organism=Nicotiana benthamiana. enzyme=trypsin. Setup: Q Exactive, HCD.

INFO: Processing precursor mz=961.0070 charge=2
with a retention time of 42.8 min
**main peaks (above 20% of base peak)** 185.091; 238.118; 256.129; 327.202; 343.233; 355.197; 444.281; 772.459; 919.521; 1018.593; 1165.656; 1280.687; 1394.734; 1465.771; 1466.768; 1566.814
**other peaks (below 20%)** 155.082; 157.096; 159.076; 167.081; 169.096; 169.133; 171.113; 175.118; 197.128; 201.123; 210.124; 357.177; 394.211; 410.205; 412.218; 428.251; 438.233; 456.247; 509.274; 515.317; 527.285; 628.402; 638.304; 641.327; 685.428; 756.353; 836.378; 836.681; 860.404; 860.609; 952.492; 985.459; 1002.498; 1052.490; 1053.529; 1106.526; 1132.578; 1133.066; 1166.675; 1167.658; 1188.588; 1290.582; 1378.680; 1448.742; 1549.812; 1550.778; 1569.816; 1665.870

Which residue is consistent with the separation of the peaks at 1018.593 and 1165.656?
Taking the difference yields 147.063, in agreement with phenylalanine (F), residue mass 147.068.

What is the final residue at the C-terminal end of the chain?
Lysine, K.

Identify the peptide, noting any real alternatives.
PSAVTANDFVFSGLATPVK
Probability: 0.99
Alternative assignments: nothing close

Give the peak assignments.
157.096 -> a2, 159.076 -> int SA, 167.081 -> b2-H2O, 169.133 -> int PV-CO, 171.113 -> int AV, 185.091 -> b2, 197.128 -> int PV, 201.123 -> int VT, 238.118 -> b3-H2O, 256.129 -> b3, 327.202 -> a4, 343.233 -> y3, 355.197 -> b4, 394.211 -> int FVF, 428.251 -> a5, 438.233 -> b5-H2O, 444.281 -> y4, 456.247 -> b5, 509.274 -> b6-H2O, 515.317 -> y5, 527.285 -> b6, 628.402 -> y6, 641.327 -> b7, 685.428 -> y7, 756.353 -> b8, 772.459 -> y8, 919.521 -> y9, 952.492 -> prec-NH3++, 985.459 -> b10-NH3, 1002.498 -> b10, 1018.593 -> y10, 1165.656 -> y11, 1280.687 -> y12, 1394.734 -> y13, 1448.742 -> y14-NH3, 1465.771 -> y14, 1466.768 -> y14 M+1, 1549.812 -> y15-NH3, 1566.814 -> y15, 1665.870 -> y16

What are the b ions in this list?
b2, b3, b4, b5, b6, b7, b8 and b10.